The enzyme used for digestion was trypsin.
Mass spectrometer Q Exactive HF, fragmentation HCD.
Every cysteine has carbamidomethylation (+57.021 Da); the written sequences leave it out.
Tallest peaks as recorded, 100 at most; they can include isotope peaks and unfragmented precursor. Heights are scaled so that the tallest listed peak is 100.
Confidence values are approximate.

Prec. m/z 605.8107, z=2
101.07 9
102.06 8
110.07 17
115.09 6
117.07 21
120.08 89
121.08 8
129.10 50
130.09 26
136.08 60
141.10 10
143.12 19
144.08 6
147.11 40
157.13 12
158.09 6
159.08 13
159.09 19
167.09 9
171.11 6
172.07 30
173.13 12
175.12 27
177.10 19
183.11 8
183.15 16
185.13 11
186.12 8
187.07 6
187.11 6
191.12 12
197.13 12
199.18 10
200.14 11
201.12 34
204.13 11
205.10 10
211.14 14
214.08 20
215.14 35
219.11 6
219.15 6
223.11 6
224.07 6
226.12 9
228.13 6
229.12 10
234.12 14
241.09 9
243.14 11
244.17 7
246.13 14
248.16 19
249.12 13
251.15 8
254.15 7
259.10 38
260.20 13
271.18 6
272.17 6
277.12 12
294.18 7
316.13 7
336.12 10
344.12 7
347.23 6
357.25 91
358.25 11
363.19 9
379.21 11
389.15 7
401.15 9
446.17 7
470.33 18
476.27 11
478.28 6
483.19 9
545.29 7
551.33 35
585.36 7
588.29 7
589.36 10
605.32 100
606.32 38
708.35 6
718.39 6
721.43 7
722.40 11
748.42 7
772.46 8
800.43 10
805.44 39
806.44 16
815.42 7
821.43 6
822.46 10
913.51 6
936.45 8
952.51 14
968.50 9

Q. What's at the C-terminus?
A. That is lysine (K).

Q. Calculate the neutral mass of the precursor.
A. That works out to 1209.607 Da: (m/z − 1.00728) × 2.

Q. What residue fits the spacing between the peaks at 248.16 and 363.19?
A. They sit 115.03 apart, and that matches aspartate (D) (residue mass 115.03).

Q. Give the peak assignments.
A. [(147.11, "y1"), (248.16, "y2"), (363.19, "y3"), (476.27, "y4"), (589.36, "y5"), (718.39, "y6"), (805.44, "y7"), (968.50, "y8"), (243.14, "b2"), (129.10, "y1-H2O"), (130.09, "y1-NH3"), (102.06, "a1"), (215.14, "a2"), (136.08, "immonium Y"), (806.44, "y7 M+1")]

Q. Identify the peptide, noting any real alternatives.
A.
* ELYSEILDTK	probable, 90%

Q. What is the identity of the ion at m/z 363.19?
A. At m/z 363.19: y3, corresponding to the last 3 residues (DTK), charge 1+.

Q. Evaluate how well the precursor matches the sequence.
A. The calculated m/z comes out at 605.8137, for an error of -5.0 ppm.